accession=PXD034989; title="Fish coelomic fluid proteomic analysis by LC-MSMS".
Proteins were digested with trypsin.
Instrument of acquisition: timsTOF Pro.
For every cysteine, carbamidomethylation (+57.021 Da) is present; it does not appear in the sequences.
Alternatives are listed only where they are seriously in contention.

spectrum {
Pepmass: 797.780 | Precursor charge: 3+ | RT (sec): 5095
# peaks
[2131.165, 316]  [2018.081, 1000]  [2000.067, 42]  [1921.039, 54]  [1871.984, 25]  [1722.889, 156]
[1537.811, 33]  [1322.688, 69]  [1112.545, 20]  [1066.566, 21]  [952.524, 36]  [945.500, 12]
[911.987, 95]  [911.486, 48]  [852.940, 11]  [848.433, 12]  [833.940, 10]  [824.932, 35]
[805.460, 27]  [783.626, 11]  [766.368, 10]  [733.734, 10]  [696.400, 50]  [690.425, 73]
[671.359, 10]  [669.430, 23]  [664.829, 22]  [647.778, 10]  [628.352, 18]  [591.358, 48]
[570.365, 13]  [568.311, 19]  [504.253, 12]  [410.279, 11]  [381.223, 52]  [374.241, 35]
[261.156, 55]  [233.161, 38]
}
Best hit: FLLPVVGQSKPLCFDVPLPHK
Reliability: confident
Modifications: only the fixed ones | Elemental formula: C114H179N27O27S | Calculated mass: 2390.3184 Da | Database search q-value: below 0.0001 | Protein: Inter-alpha-trypsin inhibitor heavy chain H3-like isoform X1 (LOC113110944, A0A6P6QFU2) | Protein positions: 690-710 | Residues the ladder does not order: F1-L2, G7-Q8, S9-K10, P11-L12, P17-L18, P19-K21
Annotated peaks: a2 (233.161); b2 (261.156); b3 (374.241); y3 (381.223); b5 (570.365); y5 (591.358); b6 (669.430); y6 (690.425); y7 (805.460); y14-NH3++ (824.932); y15-H2O++ (852.940); y16++ (911.486); y16++ 13C (911.987); y8 (952.524); y9 (1112.545); y11 (1322.688); y13 (1537.811); y15 (1722.889); y17 (1921.039); y18-H2O (2000.067); y18 (2018.081); y19 (2131.165)